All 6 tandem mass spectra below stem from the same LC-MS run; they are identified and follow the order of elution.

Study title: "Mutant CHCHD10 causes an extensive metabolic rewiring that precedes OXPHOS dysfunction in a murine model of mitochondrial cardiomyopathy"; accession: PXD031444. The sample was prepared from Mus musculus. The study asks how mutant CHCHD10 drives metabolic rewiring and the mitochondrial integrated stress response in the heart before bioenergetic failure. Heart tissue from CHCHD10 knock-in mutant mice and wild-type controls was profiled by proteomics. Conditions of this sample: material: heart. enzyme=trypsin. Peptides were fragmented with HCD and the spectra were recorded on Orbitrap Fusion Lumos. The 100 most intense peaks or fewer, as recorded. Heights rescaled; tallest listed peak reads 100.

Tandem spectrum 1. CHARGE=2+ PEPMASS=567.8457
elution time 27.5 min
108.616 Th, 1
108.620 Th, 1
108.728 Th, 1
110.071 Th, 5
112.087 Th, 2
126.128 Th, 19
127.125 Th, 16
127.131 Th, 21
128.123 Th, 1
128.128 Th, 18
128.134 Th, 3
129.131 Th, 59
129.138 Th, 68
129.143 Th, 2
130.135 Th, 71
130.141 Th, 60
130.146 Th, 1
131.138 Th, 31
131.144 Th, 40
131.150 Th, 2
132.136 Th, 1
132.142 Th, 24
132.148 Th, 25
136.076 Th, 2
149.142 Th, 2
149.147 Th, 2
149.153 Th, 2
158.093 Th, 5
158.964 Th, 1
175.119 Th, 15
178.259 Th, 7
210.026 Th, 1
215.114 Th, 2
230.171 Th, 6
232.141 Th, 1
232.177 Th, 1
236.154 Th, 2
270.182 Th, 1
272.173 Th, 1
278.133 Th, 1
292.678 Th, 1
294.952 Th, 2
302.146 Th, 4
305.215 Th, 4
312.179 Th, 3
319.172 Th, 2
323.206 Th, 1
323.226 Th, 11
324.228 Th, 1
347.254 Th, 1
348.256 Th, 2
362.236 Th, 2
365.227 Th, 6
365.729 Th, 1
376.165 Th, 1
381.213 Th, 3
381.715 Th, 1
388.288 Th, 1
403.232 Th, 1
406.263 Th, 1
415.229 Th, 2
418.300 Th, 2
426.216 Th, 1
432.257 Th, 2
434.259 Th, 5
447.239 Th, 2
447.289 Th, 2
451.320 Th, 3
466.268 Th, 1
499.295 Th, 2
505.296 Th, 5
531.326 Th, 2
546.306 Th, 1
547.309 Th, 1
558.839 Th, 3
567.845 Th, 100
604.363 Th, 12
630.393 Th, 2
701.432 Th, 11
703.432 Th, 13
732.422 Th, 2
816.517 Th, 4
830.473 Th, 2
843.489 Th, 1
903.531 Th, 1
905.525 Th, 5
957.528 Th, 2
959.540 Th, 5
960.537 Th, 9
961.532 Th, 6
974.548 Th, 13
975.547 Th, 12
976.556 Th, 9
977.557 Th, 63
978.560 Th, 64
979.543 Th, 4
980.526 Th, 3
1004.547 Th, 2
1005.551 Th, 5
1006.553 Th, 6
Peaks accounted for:
  175.119 y1
  232.141 y2
  319.172 y3
  432.257 y4
  531.326 y5
  630.393 y6
  701.432 y7
  434.259 b1
  505.296 b2
  604.363 b3
  703.432 b4
  816.517 b5
  158.093 y1-NH3
  215.114 y2-NH3
  302.146 y3-NH3
  415.229 y4-NH3
  406.263 a1
  558.839 precursor-H2O++
  567.845 precursor++
  270.182 internal AVV
  112.087 immonium R-NH3
  305.215 intact tag
  126.128 tag reporter
  127.125 tag reporter
  127.131 tag reporter
  128.123 tag reporter
  128.128 tag reporter
  128.134 tag reporter
  129.131 tag reporter
  129.138 tag reporter
  129.143 tag reporter
  130.135 tag reporter
  130.141 tag reporter
  130.146 tag reporter
  131.138 tag reporter
  131.144 tag reporter
  131.150 tag reporter
  132.136 tag reporter
  132.142 tag reporter
  132.148 tag reporter
Top candidate: (+304.21)-EAVVISGR
Confidence: firm, 99%
Formula: C43[13C]7H88N12[15N]2O15
Calculated monoisotopic mass: 1133.6729 Da
Protein's organism: Mus musculus
Peptide ends: one end was not made by the enzyme

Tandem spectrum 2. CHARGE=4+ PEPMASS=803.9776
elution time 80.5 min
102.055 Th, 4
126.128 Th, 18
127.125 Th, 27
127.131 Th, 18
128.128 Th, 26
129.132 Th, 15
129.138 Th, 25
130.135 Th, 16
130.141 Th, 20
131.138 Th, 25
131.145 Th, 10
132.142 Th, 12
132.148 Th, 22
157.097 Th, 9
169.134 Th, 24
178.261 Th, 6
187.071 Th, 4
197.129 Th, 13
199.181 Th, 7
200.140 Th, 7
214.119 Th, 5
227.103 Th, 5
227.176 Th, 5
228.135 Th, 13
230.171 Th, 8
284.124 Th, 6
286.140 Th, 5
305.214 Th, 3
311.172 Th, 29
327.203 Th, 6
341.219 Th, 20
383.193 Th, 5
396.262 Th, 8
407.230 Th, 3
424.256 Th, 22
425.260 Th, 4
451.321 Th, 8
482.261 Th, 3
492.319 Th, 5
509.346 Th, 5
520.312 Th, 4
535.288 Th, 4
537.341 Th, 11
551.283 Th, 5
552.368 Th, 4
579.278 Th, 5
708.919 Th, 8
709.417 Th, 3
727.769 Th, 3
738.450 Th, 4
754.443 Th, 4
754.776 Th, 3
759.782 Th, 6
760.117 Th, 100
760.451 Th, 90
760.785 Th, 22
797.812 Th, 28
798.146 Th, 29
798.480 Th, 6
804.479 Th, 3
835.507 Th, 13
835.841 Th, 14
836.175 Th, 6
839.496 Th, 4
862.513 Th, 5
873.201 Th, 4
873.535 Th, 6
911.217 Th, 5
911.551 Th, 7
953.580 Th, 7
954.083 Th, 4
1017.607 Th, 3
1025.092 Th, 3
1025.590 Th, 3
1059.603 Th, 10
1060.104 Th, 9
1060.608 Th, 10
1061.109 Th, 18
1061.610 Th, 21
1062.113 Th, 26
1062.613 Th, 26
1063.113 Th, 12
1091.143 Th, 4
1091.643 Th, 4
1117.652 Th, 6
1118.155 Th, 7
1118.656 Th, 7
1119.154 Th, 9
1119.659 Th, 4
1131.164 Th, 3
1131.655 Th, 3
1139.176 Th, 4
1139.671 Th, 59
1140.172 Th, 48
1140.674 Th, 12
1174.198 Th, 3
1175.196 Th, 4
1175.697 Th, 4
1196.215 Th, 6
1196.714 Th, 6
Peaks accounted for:
  451.321 y1
  552.368 y2
  738.450 y3
  839.496 y4
  708.919 y9++
  953.580 y11++
  1017.607 y12++
  1091.143 y13++
  727.769 y13+++
  1139.671 y14++
  760.117 y14+++
  1196.215 y15++
  797.812 y15+++
  835.507 y16+++
  873.201 y17+++
  911.217 y18+++
  157.097 b2
  286.140 b3
  383.193 b4
  482.261 b5
  579.278 b6-NH3
  169.134 internal PV-CO
  187.071 internal GE
  197.129 internal PV
  199.181 internal LL-CO
  200.140 internal NL-CO
  214.119 internal VN
  227.103 internal EP
  227.176 internal LL
  228.135 internal NL
  284.124 internal GEP
  311.172 internal PVN
  327.203 internal VNL
  341.219 internal NLL
  424.256 internal PVNL
  537.341 internal PVNLL
  862.513 internal PFQGK(+304.21)
  102.055 immonium E
  305.214 intact tag
  126.128 tag reporter
  127.125 tag reporter
  127.131 tag reporter
  128.128 tag reporter
  129.132 tag reporter
  129.138 tag reporter
  130.135 tag reporter
  130.141 tag reporter
  131.138 tag reporter
  131.145 tag reporter
  132.142 tag reporter
  132.148 tag reporter
  425.260 internal PVNL 13C
  709.417 y9++ 13C
  760.451 y14+++ 13C
  760.785 y14+++ 13C2
  798.146 y15+++ 13C
  798.480 y15+++ 13C2
  835.841 y16+++ 13C
  836.175 y16+++ 13C2
  873.535 y17+++ 13C
  911.551 y18+++ 13C
  954.083 y11++ 13C
  1091.643 y13++ 13C
  1140.172 y14++ 13C
  1140.674 y14++ 13C2
  1196.714 y15++ 13C
Top candidate: VGEPVNLLIPFQGK(+304.21)PRPQVTWTK(+304.21)
Confidence: firm, 99%
Formula: C138[13C]14H244N34[15N]4O37
Calculated monoisotopic mass: 3211.8731 Da
Protein's organism: Mus musculus

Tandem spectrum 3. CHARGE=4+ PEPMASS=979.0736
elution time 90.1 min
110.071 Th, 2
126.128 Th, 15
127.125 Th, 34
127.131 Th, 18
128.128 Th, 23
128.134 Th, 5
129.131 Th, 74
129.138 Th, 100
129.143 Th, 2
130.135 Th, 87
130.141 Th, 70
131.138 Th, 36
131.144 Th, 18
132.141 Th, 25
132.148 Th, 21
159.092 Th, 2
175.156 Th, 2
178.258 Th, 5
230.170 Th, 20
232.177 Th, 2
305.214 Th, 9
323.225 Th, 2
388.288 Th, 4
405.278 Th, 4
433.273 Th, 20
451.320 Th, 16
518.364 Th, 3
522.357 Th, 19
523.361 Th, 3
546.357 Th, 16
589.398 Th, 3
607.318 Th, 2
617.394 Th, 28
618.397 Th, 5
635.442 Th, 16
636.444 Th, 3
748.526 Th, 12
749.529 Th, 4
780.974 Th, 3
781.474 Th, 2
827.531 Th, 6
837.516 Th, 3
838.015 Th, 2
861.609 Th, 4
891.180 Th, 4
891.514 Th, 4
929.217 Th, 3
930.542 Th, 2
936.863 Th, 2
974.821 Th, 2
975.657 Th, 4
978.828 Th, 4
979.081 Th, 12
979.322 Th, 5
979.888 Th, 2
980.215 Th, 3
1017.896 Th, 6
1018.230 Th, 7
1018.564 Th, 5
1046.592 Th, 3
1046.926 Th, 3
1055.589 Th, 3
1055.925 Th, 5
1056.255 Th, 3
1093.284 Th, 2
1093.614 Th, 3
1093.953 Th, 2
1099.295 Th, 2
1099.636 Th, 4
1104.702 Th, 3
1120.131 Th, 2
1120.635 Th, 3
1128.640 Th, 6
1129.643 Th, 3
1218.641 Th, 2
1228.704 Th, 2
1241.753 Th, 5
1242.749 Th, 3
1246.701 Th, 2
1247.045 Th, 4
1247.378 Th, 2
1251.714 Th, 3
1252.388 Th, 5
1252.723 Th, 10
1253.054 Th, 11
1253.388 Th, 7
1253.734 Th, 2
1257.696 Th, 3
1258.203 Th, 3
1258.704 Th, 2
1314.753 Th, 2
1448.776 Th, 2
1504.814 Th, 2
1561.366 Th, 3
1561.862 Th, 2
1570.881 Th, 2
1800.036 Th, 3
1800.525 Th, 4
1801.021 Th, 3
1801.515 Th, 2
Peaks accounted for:
  451.320 y1
  522.357 y2
  635.442 y3
  748.526 y4
  861.609 y5
  975.657 y6
  1104.702 y7
  1241.753 y8
  1120.131 y14++
  1099.295 y20+++
  433.273 b1
  546.357 b2
  617.394 b3
  827.531 b5
  1128.640 b7
  780.974 b8++
  837.516 b9++
  930.542 b11++
  891.180 b15+++
  936.863 b16+++
  1017.896 b18+++
  1055.589 b19+++
  1093.284 b20+++
  405.278 a1
  518.364 a2
  589.398 a3
  978.828 precursor++++
  110.071 immonium H
  159.092 immonium W
  305.214 intact tag
  126.128 tag reporter
  127.125 tag reporter
  127.131 tag reporter
  128.128 tag reporter
  128.134 tag reporter
  129.131 tag reporter
  129.138 tag reporter
  129.143 tag reporter
  130.135 tag reporter
  130.141 tag reporter
  131.138 tag reporter
  131.144 tag reporter
  132.141 tag reporter
  132.148 tag reporter
  523.361 y2 13C
  618.397 b3 13C
  636.444 y3 13C
  749.529 y4 13C
  781.474 b8++ 13C
  838.015 b9++ 13C
  891.514 b15+++ 13C
  979.081 precursor++++ 13C
  1018.230 b18+++ 13C
  1018.564 b18+++ 13C2
  1055.925 b19+++ 13C
  1056.255 b19+++ 13C2
  1093.614 b20+++ 13C
  1093.953 b20+++ 13C2
  1099.636 y20+++ 13C
  1120.635 y14++ 13C
  1129.643 b7 13C
  1242.749 y8 13C
Top candidate: (+304.21)-QLAPIWDK(+304.21)LGETYK(+304.21)DHENIIIAK(+304.21) via the M+1 peak
Confidence: firm, 99%
Formula: C156[13C]28H295N35[15N]8O48
Calculated monoisotopic mass: 3911.2667 Da
Protein's organism: Mus musculus

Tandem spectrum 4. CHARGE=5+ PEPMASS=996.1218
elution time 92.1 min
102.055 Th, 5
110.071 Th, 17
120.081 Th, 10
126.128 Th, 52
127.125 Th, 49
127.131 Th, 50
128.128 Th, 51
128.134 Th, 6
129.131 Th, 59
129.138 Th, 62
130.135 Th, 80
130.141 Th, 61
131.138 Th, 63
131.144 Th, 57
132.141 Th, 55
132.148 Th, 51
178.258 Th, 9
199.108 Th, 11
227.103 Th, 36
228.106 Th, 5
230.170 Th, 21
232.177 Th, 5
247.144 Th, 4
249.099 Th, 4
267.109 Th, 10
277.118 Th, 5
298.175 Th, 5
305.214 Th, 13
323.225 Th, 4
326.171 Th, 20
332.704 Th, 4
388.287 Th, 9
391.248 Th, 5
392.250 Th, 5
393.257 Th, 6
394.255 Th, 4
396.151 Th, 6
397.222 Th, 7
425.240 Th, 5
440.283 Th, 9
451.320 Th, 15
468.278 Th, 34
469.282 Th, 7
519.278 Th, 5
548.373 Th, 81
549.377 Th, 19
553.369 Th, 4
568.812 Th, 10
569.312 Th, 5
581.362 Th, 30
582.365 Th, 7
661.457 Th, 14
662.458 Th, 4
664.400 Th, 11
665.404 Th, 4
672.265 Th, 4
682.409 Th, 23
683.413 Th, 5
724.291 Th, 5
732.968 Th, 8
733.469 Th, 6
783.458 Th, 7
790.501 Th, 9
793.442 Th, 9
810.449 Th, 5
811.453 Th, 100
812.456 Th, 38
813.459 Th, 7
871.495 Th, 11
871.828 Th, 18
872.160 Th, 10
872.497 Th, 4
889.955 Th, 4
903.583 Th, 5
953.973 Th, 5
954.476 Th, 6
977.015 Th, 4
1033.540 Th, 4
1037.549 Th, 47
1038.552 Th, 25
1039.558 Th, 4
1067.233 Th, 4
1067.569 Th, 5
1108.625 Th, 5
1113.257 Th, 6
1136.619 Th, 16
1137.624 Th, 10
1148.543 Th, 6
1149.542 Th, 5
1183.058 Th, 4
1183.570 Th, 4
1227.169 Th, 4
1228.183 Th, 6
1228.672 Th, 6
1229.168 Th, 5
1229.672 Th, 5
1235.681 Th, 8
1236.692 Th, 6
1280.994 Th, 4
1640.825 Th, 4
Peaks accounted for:
  451.320 y1
  548.373 y2
  661.457 y3
  790.501 y4
  903.583 y5
  732.968 y7++
  871.495 y17+++
  468.278 b1
  581.362 b2
  682.409 b3
  811.453 b4
  1037.549 b6
  1136.619 b7
  1235.681 b8
  1640.825 b11
  953.973 b13++
  954.476 b21+++
  664.400 b3-H2O
  793.442 b4-H2O
  440.283 a1
  553.369 a2
  783.458 a4
  1108.625 a7
  199.108 internal EP-CO
  227.103 internal EP
  247.144 internal VF
  249.099 internal EH-H2O
  267.109 internal EH
  277.118 internal FE
  326.171 internal PEV
  396.151 internal EEH
  425.240 internal PEVV
  102.055 immonium E
  110.071 immonium H
  120.081 immonium F
  305.214 intact tag
  126.128 tag reporter
  127.125 tag reporter
  127.131 tag reporter
  128.128 tag reporter
  128.134 tag reporter
  129.131 tag reporter
  129.138 tag reporter
  130.135 tag reporter
  130.141 tag reporter
  131.138 tag reporter
  131.144 tag reporter
  132.141 tag reporter
  132.148 tag reporter
  228.106 internal EP 13C
  469.282 b1 13C
  549.377 y2 13C
  582.365 b2 13C
  662.458 y3 13C
  665.404 b3-H2O 13C
  683.413 b3 13C
  733.469 y7++ 13C
  812.456 b4 13C
  813.459 b4 13C2
  871.828 y17+++ 13C
  872.160 y17+++ 13C2
  872.497 y17+++ 13C3
  1038.552 b6 13C
  1039.558 b6 13C2
  1137.624 b7 13C
  1236.692 b8 13C
Top candidate: (+304.21)-YITEPEVVFEEHEVNEDIRPMTAFESDK(+304.21)EIELPK(+304.21) via the M+1 peak
Confidence: good, 95%
Formula: C205[13C]21H351N45[15N]6O71S
Calculated monoisotopic mass: 4974.5670 Da
Protein's organism: Mus musculus

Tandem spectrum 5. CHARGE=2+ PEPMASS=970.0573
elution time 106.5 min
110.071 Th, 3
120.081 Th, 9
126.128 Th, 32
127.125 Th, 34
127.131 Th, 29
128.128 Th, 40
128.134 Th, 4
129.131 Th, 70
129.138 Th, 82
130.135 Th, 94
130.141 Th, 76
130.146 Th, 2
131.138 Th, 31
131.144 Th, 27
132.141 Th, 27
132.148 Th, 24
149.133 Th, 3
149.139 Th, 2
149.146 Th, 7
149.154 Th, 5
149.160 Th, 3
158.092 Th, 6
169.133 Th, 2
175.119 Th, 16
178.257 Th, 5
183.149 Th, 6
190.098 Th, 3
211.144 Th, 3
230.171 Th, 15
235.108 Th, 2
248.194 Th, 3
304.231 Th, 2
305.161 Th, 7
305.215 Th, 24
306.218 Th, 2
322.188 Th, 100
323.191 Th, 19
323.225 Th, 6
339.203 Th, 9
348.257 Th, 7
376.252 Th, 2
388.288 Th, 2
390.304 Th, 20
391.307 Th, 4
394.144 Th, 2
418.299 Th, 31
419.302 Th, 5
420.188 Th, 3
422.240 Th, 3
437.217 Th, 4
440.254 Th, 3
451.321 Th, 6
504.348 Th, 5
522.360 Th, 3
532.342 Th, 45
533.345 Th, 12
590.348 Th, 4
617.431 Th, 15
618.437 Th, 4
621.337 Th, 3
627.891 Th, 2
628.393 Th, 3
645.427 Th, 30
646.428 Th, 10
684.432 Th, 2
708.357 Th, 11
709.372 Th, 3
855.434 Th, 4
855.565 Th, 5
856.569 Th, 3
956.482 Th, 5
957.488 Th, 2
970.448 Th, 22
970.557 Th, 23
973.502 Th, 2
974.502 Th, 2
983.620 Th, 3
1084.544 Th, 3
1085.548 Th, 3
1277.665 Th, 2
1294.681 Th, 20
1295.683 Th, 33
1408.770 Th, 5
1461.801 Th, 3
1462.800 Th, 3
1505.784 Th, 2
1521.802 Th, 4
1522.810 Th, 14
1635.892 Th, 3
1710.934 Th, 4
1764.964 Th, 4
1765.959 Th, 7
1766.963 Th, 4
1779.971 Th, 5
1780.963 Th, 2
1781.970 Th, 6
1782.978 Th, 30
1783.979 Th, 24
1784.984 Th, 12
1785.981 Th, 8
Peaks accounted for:
  175.119 y1
  322.188 y2
  437.217 y3
  621.337 y5
  855.434 y7
  956.482 y8
  1084.544 y9
  1294.681 y11
  1521.802 y13
  418.299 b1
  532.342 b2
  645.427 b3
  855.565 b5
  983.620 b6
  158.092 y1-NH3
  305.161 y2-NH3
  420.188 y3-NH3
  1277.665 y11-NH3
  390.304 a1
  504.348 a2
  617.431 a3
  183.149 internal LP-CO
  211.144 internal LP
  235.108 internal FS
  339.203 internal PIQ
  440.254 internal PIQT
  120.081 immonium F
  305.215 intact tag
  126.128 tag reporter
  127.125 tag reporter
  127.131 tag reporter
  128.128 tag reporter
  128.134 tag reporter
  129.131 tag reporter
  129.138 tag reporter
  130.135 tag reporter
  130.141 tag reporter
  130.146 tag reporter
  131.138 tag reporter
  131.144 tag reporter
  132.141 tag reporter
  132.148 tag reporter
  306.218 intact tag 13C
  323.191 y2 13C
  391.307 a1 13C
  419.302 b1 13C
  533.345 b2 13C
  618.437 a3 13C
  646.428 b3 13C
  856.569 b5 13C
  957.488 y8 13C
  1085.548 y9 13C
Top candidate: (+304.21)-INLPIQTFSALN(+0.98)FR
Confidence: firm, 99%
Formula: C84[13C]7H144N20[15N]2O24
Calculated monoisotopic mass: 1938.0899 Da
Protein's organism: Mus musculus

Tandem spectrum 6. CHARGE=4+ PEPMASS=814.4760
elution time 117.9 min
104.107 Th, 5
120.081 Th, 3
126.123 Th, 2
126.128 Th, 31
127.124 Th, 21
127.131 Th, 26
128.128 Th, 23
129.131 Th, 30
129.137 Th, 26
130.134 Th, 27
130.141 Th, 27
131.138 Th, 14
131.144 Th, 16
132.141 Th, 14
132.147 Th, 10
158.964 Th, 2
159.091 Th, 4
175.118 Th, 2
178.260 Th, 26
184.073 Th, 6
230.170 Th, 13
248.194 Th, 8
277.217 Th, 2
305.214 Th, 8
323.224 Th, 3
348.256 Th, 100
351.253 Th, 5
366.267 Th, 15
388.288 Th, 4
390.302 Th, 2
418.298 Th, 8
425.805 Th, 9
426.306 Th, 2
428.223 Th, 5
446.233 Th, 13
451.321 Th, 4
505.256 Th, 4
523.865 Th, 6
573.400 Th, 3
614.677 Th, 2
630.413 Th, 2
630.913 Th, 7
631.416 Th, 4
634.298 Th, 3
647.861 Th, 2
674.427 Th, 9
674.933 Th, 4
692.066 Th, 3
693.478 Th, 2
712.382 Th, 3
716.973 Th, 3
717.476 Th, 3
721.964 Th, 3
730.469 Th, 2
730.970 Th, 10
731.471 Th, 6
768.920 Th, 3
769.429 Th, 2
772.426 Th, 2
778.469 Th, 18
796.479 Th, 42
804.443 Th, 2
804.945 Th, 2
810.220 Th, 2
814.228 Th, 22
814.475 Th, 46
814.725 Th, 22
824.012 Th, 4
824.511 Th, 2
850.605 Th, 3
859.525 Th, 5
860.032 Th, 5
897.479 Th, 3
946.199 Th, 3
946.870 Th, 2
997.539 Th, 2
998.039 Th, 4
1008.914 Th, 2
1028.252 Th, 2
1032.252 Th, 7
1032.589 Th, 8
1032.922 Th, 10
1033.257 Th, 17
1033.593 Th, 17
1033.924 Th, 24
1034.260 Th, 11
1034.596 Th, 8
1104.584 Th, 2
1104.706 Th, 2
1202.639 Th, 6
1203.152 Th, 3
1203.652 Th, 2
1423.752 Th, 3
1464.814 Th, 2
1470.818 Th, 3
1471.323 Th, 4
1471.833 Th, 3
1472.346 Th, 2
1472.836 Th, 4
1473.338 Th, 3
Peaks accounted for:
  175.118 y1
  505.256 y4
  634.298 y5
  647.861 y8++
  1423.752 y9
  712.382 y9++
  768.920 y10++
  804.443 y11++
  897.479 y12++
  997.539 y14++
  1104.584 y16++
  1202.639 y18++
  946.199 y19+++
  418.298 b1
  850.605 b2
  425.805 b2++
  523.865 b4++
  573.400 b5++
  630.913 b6++
  674.427 b7++
  730.970 b8++
  824.012 b9++
  859.525 b10++
  721.964 b8-H2O++
  390.302 a1
  814.228 precursor++++
  159.091 immonium W
  305.214 intact tag
  126.123 tag reporter
  126.128 tag reporter
  127.124 tag reporter
  127.131 tag reporter
  128.128 tag reporter
  129.131 tag reporter
  129.137 tag reporter
  130.134 tag reporter
  130.141 tag reporter
  131.138 tag reporter
  131.144 tag reporter
  132.141 tag reporter
  132.147 tag reporter
  426.306 b2++ 13C
  631.416 b6++ 13C
  674.933 b7++ 13C
  731.471 b8++ 13C
  769.429 y10++ 13C
  804.945 y11++ 13C
  814.475 precursor++++ 13C
  814.725 precursor++++ 13C2
  824.511 b9++ 13C
  860.032 b10++ 13C
  998.039 y14++ 13C
Top candidate: (+304.21)-IK(+304.21)PVVDSLWALEEVK(+304.21)EAMQR via the M+1 peak
Confidence: firm, 99%
Formula: C129[13C]21H248N30[15N]6O40S
Calculated monoisotopic mass: 3252.8726 Da